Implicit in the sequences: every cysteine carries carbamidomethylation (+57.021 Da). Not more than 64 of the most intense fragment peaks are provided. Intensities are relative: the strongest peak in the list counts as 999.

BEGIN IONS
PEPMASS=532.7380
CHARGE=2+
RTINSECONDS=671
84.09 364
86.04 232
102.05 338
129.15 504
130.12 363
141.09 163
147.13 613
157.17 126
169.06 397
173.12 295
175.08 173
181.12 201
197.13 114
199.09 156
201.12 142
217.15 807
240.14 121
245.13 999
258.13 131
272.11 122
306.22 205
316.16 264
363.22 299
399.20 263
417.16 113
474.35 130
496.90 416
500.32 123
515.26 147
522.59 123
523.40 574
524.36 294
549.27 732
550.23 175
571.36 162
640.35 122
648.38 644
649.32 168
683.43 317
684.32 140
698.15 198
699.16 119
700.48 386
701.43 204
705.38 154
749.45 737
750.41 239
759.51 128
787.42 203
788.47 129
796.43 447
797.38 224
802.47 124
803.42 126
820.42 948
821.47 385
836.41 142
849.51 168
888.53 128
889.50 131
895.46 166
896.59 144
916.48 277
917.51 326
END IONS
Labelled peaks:
ion	m/z
y1-H2O	157.17
y1	175.08
a2	217.15
b2	245.13
y2	306.22
b3	316.16
b4-H2O	399.20
b4	417.16
y4	549.27
y4 isotope	550.23
y5	648.38
y5 isotope	649.32
y6	749.45
y6 isotope	750.41
y7-H2O	802.47
y7-NH3	803.42
y7	820.42
y7 isotope	821.47
Match: DEATVNEMR
Probability: 99%
Mods: none
Chemical formula: C41H69N13O18S
Source protein: Solute carrier family 12 member 3 (SLC12A3, P55017)
Residues whose order the peaks leave open: D1-E2, N6-E7

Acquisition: The biological material was derived from Homo sapiens. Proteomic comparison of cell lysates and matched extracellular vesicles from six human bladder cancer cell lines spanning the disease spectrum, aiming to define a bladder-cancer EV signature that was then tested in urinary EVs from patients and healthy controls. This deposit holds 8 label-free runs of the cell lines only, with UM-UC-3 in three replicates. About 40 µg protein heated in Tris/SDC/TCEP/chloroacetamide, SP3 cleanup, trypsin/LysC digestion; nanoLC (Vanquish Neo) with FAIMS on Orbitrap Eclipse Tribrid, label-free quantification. Protease used: trypsin. How were the spectra acquired? On Orbitrap Eclipse, using HCD. Fragment masses are of low resolution, good to about 0.5 m/z.